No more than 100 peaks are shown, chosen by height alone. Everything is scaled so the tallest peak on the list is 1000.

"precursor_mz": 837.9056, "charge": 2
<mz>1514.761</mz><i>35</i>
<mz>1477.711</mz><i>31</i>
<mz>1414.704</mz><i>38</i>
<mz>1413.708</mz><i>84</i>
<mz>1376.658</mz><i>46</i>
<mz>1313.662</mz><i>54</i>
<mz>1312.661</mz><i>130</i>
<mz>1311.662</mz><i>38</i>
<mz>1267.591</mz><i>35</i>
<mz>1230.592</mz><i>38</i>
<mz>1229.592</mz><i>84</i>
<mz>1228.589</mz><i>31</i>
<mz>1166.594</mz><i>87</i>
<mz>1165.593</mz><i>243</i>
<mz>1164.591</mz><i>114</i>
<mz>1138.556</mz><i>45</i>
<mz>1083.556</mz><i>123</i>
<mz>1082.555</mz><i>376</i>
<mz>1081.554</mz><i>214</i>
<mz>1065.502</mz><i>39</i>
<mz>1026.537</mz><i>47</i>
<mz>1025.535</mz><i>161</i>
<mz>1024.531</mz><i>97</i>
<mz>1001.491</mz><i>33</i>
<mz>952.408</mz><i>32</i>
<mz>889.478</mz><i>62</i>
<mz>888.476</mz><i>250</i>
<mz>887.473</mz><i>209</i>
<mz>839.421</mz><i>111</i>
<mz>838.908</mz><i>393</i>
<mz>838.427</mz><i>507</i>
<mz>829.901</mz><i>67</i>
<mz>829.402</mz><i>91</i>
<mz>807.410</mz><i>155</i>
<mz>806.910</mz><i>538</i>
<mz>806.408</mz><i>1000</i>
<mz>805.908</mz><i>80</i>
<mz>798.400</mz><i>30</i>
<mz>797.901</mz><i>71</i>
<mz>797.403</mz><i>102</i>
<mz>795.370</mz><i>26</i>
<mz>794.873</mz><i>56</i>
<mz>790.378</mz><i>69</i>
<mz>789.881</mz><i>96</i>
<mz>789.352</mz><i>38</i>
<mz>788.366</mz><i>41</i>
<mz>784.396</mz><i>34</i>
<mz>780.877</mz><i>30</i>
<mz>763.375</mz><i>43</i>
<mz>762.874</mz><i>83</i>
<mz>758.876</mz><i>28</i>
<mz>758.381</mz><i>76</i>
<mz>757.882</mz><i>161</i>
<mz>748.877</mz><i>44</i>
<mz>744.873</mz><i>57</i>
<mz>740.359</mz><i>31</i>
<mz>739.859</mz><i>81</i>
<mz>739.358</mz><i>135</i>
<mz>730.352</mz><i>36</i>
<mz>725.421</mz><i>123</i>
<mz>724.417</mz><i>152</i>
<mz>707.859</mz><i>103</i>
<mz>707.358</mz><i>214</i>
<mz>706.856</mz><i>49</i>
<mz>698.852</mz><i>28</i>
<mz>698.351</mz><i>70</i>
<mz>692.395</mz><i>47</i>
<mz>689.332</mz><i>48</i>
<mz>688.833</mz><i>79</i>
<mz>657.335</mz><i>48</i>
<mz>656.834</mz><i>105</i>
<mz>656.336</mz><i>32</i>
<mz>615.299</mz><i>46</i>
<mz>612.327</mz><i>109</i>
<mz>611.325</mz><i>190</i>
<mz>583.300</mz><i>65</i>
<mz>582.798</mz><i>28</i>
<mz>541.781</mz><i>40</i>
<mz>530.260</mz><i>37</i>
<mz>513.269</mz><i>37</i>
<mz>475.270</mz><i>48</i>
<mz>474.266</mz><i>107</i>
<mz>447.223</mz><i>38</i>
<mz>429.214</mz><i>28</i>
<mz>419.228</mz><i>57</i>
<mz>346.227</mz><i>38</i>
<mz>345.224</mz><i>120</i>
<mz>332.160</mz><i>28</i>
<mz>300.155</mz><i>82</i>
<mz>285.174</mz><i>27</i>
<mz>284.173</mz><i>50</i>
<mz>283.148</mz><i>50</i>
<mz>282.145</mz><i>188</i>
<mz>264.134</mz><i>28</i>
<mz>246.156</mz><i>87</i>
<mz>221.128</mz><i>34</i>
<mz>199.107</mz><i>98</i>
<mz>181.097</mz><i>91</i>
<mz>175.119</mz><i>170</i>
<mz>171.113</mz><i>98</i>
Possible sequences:
* PTTFM(ox)GHYLHEVAR [confident, 99%]
Modified residues: oxidation on M5
Error: -1.1 ppm
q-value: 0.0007
Protein match: Albumin (Alb, P07724)
Observed mass: 1673.797 Da
Order not shown by the fragments: P1-T2, Y8-L9
Peak annotations:
175.119 → y1
246.156 → y2
345.224 → y3
474.266 → y4
611.325 → y5
887.473 → y7
1024.531 → y8
1081.554 → y9
1228.589 → y10
199.107 → b2
300.155 → b3
447.223 → b4
1164.591 → y10-CH4SO
1311.662 → y11-CH4SO
181.097 → b2-H2O
282.145 → b3-H2O
429.214 → b4-H2O
530.260 → b5-CH4SO
171.113 → a2
419.228 → a4
805.908 → precursor-CH4SO++
283.148 → b3-H2O 13C
346.227 → y3 13C
475.270 → y4 13C
612.327 → y5 13C

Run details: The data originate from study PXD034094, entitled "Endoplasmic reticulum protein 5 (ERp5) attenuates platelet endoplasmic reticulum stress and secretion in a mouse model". Taxon: Mus musculus. Washed mouse platelets stimulated with thrombin (0.5 U/ml, 5 min); releasate and pellet lysed in SDC, reduced, alkylated, trypsin-digested, StageTip cleanup; nanoLC C18 50 cm, 70 min gradient, Orbitrap DDA top-20 HCD. Experimental condition: genotype: wild type; material: platelet releasate; treatment: thrombin 0.5 U/ml; time: 5 min; sex: male. The proteins had been digested by trypsin. Precursors were fragmented using HCD; instrument: Q Exactive HF.